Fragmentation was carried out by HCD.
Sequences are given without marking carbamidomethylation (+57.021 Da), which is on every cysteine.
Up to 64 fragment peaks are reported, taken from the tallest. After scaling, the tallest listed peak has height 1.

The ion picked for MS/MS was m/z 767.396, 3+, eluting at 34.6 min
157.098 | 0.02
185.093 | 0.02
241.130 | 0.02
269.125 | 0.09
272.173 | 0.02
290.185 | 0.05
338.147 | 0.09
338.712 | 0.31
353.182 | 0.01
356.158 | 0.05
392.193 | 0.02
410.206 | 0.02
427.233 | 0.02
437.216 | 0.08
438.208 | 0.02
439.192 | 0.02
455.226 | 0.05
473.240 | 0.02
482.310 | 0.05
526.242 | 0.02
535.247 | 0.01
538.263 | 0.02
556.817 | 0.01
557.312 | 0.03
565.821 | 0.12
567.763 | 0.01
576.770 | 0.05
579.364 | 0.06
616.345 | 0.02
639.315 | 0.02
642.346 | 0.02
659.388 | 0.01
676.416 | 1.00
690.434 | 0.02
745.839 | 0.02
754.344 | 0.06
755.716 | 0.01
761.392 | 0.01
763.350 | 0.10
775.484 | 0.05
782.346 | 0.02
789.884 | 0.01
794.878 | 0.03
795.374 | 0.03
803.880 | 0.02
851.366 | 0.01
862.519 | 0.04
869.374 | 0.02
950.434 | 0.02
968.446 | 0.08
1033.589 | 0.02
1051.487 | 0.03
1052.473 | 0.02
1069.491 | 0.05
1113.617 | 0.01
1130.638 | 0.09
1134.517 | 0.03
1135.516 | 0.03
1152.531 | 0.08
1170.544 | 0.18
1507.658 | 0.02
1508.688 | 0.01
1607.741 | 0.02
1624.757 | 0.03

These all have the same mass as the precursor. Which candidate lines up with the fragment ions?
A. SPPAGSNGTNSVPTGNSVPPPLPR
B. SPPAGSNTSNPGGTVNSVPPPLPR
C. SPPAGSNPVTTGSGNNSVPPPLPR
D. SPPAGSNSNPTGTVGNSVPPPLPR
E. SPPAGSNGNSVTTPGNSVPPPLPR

E, sequence SPPAGSNGNSVTTPGNSVPPPLPR.

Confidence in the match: firm, 99%
Ions assigned: y2 (272.173), y4 (482.310), y5 (579.364), y5 2+ (290.185), y6 (676.416), y6 2+ (338.712), y7 (775.484), y8 (862.519), y10 (1033.589), y11 (1130.638), y11 2+ (565.821), y12 2+ (616.345), b2 (185.093), b4 (353.182), b5 (410.206), b9 (782.346), b10 (869.374), b11 (968.446), b12 (1069.491), b13 (1170.544), b18 (1624.757), y6-NH3 (659.388), y11-NH3 (1113.617), y11-H2O 2+ (556.817), y11-NH3 2+ (557.312), b5-H2O (392.193), b10-H2O (851.366), b11-H2O (950.434), b12-H2O (1051.487), b12-NH3 (1052.473), b13-H2O (1152.531), b18-NH3 (1607.741), a2 (157.098), p-H2O 3+ (761.392), internal PGN (269.125), internal PGNS (356.158), internal PGNSV (455.226)